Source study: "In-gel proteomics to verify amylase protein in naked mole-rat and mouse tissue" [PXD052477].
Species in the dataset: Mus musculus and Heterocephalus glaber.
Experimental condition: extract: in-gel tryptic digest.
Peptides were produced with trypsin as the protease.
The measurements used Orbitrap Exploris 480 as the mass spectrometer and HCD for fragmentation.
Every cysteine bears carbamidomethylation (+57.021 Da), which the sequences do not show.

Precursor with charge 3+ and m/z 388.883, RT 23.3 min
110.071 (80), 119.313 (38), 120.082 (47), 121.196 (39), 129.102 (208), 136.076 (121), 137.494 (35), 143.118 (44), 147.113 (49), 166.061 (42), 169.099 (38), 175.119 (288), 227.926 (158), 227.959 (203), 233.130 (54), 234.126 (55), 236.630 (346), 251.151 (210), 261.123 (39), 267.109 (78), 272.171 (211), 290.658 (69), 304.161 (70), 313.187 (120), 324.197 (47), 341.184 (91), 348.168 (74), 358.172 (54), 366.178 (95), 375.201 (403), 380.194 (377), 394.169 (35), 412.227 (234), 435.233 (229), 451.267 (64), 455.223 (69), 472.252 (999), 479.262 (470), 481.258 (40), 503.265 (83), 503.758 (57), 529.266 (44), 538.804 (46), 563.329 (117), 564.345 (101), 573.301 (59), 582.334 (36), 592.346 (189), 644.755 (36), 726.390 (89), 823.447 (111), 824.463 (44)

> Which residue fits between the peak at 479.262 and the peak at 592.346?
Here the gap is 113.084, a match for leucine or isoleucine (L/I) with its residue mass of 113.084.

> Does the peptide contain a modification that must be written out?
No, there is none to report.

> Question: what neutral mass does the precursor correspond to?
Neutral mass: 1163.627 Da; formula: (m/z − 1.00728) × 3.

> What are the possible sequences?
IHEVLTPAER
Confidence: 99%
Alternative assignments: none found

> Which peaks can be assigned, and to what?
imm(H) (110.071), internal PA (169.099), y1 (175.119), y4^2+ (236.630), b2 (251.151), internal HE (267.109), y2 (304.161), internal HEV-H2O (348.168), y3-NH3 (358.172), internal HEV (366.178), y3 (375.201), b3 (380.194), a4 (451.267), y4-NH3 (455.223), y4 (472.252), b4 (479.262), y5 (573.301), b5 (592.346)

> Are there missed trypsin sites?
No missed cleavages.

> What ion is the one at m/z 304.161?
m/z 304.161 = y2; the last 2 residues (ER), charge 1+.